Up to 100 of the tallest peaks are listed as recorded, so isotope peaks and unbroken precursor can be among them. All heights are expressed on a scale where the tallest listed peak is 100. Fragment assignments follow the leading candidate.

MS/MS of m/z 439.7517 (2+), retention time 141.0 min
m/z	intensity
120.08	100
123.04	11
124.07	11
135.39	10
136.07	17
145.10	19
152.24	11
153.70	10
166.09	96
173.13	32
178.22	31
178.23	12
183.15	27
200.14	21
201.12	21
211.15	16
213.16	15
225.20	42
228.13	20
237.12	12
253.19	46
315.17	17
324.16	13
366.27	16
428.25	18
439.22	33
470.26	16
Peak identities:
120.08 → Imm-F
166.09 → y1
173.13 → a2
200.14 → LN-28 internal
201.12 → b2
228.13 → LN internal
428.25 → b4
315.17 → b3
237.12 → y2
Peptide call: SLNILTAF (98%)
Modified residues: none
Calculated monoisotopic mass: 877.4909 Da
Bond coverage: 5 of 7
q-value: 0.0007

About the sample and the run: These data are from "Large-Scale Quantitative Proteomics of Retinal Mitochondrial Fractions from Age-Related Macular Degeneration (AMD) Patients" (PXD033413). The sample originates from Homo sapiens. The sample: material: retinal pigment epithelium, organelle-enriched fraction; clinical group: early AMD (Minnesota Grading System stage 2). Digestion of the proteins employed trypsin. Spectrometer: Orbitrap Fusion Lumos.